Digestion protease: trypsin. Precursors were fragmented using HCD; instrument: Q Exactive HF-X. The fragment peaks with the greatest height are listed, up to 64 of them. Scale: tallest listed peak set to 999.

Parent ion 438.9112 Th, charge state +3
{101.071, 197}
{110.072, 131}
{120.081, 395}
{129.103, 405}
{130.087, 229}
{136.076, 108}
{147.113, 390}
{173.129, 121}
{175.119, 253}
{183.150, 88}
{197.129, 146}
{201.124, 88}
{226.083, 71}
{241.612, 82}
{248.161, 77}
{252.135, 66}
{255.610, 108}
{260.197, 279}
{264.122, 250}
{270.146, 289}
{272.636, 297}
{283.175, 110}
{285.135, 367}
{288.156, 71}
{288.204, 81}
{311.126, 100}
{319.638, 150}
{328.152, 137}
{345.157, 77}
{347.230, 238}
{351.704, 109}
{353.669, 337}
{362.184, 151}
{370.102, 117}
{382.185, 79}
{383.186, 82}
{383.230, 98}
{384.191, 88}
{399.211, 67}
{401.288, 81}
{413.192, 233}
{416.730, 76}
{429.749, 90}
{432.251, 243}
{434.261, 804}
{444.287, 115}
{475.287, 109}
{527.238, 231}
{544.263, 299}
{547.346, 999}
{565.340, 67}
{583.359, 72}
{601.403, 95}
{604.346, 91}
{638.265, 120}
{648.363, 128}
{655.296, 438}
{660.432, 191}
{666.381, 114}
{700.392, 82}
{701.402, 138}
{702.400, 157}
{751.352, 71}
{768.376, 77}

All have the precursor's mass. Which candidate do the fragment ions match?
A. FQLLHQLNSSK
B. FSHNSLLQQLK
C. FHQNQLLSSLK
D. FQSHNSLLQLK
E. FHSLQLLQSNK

C
Series b and y, matched ions: 1 for A, 2 for B, 13 for C, 2 for D and 3 for E.

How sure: very strong, 99%
Ions assigned:
y5	547.346
y4	434.261
b5	655.296
y1-H2O	129.103
F immonium	120.081
y1	147.113
b2	285.135
internal-LSS-H2O	270.146
y2	260.197
b4 2+	264.122
y3	347.230
b3	413.192
b4	527.238
y1-NH3	130.087
Q immonium	101.071
y6	660.432
b5-NH3 2+	319.638
b5 2+	328.152
H immonium	110.072
internal-LS-CO	173.129
b5-NH3	638.265
b4-NH3 2+	255.610
internal-LS	201.124
b6	768.376
b6-NH3	751.352
internal-LSS	288.156